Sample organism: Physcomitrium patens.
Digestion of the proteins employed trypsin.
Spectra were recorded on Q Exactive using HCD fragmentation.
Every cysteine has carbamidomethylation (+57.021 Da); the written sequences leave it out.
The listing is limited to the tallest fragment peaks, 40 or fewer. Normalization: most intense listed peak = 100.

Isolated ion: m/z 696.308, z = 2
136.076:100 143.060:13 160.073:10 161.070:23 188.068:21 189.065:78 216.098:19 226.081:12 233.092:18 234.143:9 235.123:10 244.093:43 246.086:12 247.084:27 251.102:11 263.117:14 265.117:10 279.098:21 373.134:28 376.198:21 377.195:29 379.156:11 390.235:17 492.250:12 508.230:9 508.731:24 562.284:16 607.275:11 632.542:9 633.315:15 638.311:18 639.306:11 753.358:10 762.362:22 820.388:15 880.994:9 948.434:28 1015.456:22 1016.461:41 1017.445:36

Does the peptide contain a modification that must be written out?
Yes, the peptide bears deamidation on N9.

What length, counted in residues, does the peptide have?
It contains 13 residues.

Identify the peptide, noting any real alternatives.
NEEAWEAGN[+0.9840]GVSK - 0.98

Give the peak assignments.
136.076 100 n/a
143.060 13 n/a
160.073 10 n/a
161.070 23 n/a
188.068 21 n/a
189.065 78 n/a
216.098 19 a2
226.081 12 b2-H2O
233.092 18 n/a
234.143 9 y2
235.123 10 n/a
244.093 43 b2
246.086 12 n/a
247.084 27 n/a
251.102 11 n/a
263.117 14 n/a
265.117 10 n/a
279.098 21 n/a
373.134 28 b3
376.198 21 n/a
377.195 29 n/a
379.156 11 n/a
390.235 17 y4
492.250 12 n/a
508.230 9 n/a
508.731 24 n/a
562.284 16 y6
607.275 11 n/a
632.542 9 n/a
633.315 15 y7
638.311 18 n/a
639.306 11 n/a
753.358 10 n/a
762.362 22 y8
820.388 15 n/a
880.994 9 n/a
948.434 28 y9
1015.456 22 n/a
1016.461 41 n/a
1017.445 36 n/a

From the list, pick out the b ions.
b2 and b3.